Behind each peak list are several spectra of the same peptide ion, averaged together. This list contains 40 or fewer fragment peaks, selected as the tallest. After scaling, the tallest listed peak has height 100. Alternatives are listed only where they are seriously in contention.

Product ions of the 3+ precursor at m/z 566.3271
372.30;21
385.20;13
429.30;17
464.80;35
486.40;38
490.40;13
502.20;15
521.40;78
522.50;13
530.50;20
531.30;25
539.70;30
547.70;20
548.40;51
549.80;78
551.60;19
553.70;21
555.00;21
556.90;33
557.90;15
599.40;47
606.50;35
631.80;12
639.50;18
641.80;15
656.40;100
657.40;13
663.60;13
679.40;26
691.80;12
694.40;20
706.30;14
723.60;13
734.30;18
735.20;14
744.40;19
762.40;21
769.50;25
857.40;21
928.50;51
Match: LDM(+15.99)LAALLAIGINPQK
Confidence: very strong
PTMs: oxidation on M3
Matched intensity: 53%
Protein's organism: Schizosaccharomyces pombe
Peak annotations:
372.30;21 = y3
385.20;13 = unknown
429.30;17 = b8²⁺
464.80;35 = b9²⁺
486.40;38 = y4
490.40;13 = unknown
502.20;15 = unknown
521.40;78 = b10²⁺
522.50;13 = unknown
530.50;20 = unknown
531.30;25 = unknown
539.70;30 = unknown
547.70;20 = unknown
548.40;51 = unknown
549.80;78 = b11²⁺
551.60;19 = unknown
553.70;21 = unknown
555.00;21 = unknown
556.90;33 = unknown
557.90;15 = unknown
599.40;47 = y5
606.50;35 = b12²⁺
631.80;12 = unknown
639.50;18 = unknown
641.80;15 = unknown
656.40;100 = y6
657.40;13 = y6 isotope
663.60;13 = b13²⁺
679.40;26 = unknown
691.80;12 = unknown
694.40;20 = unknown
706.30;14 = unknown
723.60;13 = unknown
734.30;18 = unknown
735.20;14 = unknown
744.40;19 = b7
762.40;21 = unknown
769.50;25 = y7
857.40;21 = unknown
928.50;51 = b9

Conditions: Sampled organism(s): Schizosaccharomyces pombe. The fragmentation method was CID. Low-resolution MS/MS; allow 0.5 m/z on fragment masses.